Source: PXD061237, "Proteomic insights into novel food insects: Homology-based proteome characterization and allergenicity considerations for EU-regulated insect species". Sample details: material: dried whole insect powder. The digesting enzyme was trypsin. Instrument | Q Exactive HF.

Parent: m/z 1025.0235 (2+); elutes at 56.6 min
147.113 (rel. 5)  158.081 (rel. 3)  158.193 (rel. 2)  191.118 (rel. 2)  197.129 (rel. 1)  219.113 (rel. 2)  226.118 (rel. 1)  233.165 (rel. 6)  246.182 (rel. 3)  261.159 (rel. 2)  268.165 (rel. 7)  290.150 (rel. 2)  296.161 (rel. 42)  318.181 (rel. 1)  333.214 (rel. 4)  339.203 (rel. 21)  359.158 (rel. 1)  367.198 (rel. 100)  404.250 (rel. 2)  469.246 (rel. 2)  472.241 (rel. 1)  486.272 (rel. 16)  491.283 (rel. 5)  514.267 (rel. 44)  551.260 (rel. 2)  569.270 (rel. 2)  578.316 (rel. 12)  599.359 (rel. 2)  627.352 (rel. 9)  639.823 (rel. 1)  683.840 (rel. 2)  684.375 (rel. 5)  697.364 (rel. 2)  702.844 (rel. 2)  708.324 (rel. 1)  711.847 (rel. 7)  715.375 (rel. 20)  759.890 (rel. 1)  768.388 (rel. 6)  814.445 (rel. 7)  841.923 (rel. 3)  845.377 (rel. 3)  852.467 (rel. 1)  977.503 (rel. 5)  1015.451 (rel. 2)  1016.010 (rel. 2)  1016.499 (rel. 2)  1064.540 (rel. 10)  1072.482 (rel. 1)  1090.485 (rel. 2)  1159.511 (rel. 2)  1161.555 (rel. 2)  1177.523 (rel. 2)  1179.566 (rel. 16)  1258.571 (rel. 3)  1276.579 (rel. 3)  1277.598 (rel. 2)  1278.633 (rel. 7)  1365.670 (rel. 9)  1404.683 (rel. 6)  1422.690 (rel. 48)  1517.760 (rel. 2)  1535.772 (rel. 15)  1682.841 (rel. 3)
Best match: [Gln->pyro-Glu]-QLAAFIGSVDSYVHSSASVK
Estimated probability: 99%
Mods: cyclisation to pyroglutamate on the N-terminus; Elemental formula: C92H141N23O30; Calculated monoisotopic mass: 2048.0215 Da; Error: +5.4 ppm; Share of listed intensity explained: 93%; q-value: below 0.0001; Observed mass: 2048.032 Da; Order taken from the database: Q1-A3
Fragment matches:
147.113 (rel. 5) [y(1)]  158.081 (rel. 3) [?]  158.193 (rel. 2) [?]  191.118 (rel. 2) [int. AF-CO]  197.129 (rel. 1) [a(2)]  219.113 (rel. 2) [int. AF]  226.118 (rel. 1) [?]  233.165 (rel. 6) [int. FI-CO]  246.182 (rel. 3) [y(2)]  261.159 (rel. 2) [int. FI]  268.165 (rel. 7) [a(3)]  290.150 (rel. 2) [int. AAF]  296.161 (rel. 42) [b(3)]  318.181 (rel. 1) [int. FIG]  333.214 (rel. 4) [y(3)]  339.203 (rel. 21) [a(4)]  359.158 (rel. 1) [int. GSVD]  367.198 (rel. 100) [b(4)]  404.250 (rel. 2) [y(4)]  469.246 (rel. 2) [?]  472.241 (rel. 1) [?]  486.272 (rel. 16) [a(5)]  491.283 (rel. 5) [y(5)]  514.267 (rel. 44) [b(5)]  551.260 (rel. 2) [?]  569.270 (rel. 2) [?]  578.316 (rel. 12) [y(6)]  599.359 (rel. 2) [a(6)]  627.352 (rel. 9) [b(6)]  639.823 (rel. 1) [y(12)++]  683.840 (rel. 2) [?]  684.375 (rel. 5) [b(7)]  697.364 (rel. 2) [y(7)-H2O]  702.844 (rel. 2) [y(14)-H2O++]  708.324 (rel. 1) [?]  711.847 (rel. 7) [y(14)++]  715.375 (rel. 20) [y(7)]  759.890 (rel. 1) [?]  768.388 (rel. 6) [y(15)++]  814.445 (rel. 7) [y(8)]  841.923 (rel. 3) [y(16)++]  845.377 (rel. 3) [?]  852.467 (rel. 1) [b(9)-H2O]  977.503 (rel. 5) [y(9)]  1015.451 (rel. 2) [?]  1016.010 (rel. 2) [precursor-H2O++]  1016.499 (rel. 2) [precursor-NH3++]  1064.540 (rel. 10) [y(10)]  1072.482 (rel. 1) [?]  1090.485 (rel. 2) [?]  1159.511 (rel. 2) [?]  1161.555 (rel. 2) [y(11)-H2O]  1177.523 (rel. 2) [?]  1179.566 (rel. 16) [y(11)]  1258.571 (rel. 3) [?]  1276.579 (rel. 3) [?]  1277.598 (rel. 2) [?]  1278.633 (rel. 7) [y(12)]  1365.670 (rel. 9) [y(13)]  1404.683 (rel. 6) [y(14)-H2O]  1422.690 (rel. 48) [y(14)]  1517.760 (rel. 2) [y(15)-H2O]  1535.772 (rel. 15) [y(15)]  1682.841 (rel. 3) [y(16)]